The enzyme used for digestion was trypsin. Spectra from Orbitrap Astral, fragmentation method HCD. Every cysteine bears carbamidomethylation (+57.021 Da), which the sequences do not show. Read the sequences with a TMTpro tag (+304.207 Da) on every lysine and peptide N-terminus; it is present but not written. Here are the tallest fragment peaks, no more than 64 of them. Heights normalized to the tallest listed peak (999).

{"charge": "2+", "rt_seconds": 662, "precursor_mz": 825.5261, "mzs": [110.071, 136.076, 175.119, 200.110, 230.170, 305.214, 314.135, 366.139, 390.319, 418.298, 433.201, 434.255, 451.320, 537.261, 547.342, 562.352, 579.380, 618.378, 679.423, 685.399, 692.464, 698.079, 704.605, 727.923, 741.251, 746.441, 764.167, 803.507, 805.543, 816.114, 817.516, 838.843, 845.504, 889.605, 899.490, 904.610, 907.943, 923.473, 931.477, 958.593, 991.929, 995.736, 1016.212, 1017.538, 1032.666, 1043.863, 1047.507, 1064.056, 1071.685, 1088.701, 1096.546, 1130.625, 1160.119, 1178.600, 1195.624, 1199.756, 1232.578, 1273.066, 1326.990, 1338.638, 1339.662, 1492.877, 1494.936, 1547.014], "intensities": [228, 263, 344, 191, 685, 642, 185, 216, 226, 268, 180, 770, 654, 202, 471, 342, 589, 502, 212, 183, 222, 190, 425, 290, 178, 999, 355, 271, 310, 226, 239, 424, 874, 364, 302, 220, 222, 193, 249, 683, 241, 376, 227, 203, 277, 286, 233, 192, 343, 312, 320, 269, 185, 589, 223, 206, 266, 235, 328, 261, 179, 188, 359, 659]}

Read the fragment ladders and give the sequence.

Precursor record: m/z 825.5261 | charge 2+ | neutral mass 1649.038 Da.

y series, C-terminal end first, starting from the mass of water plus a proton (19.018):
y1 451.320: +432.302 = K(+304.21)
y2 579.380: +128.060 = Q
y3 692.464: +113.084 = L/I
y4 805.543: +113.079 = L/I
y5 904.610: +99.067 = V
y6 1032.666: +128.056 = Q
What is left from the last y ion to MH+: 617.38 = a gap, left open

We read the b series from the N-terminus, starting from a proton (1.007):
b1 434.255: +433.248 = E with the terminal +304.21
b2 547.342: +113.087 = L/I
b3 618.378: +71.036 = A
b4 746.441: +128.063 = Q
b5 845.504: +99.063 = V
b6 958.593: +113.089 = L/I
b7 1071.685: +113.092 = L/I
From the last b ion to the whole peptide (MH+, less water): 560.35 = a mass that would fit K(+304.21) + Q

Peptide match ELAQVLLQK; calc. mass 1649.037 Da. Telling L from I takes more than these masses.

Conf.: 99%
Labelled peaks: b4 746.441 | b5 845.504 | b1 434.255 | b6 958.593 | y1 451.320 | tag ion 305.214 | y2 579.380 | b3 618.378 | b2 547.342 | b7 1071.685 | y2-NH3 562.352 | y4 805.543 | y6 1032.666 | y3 692.464 | y5 904.610 | y8-NH3 1199.756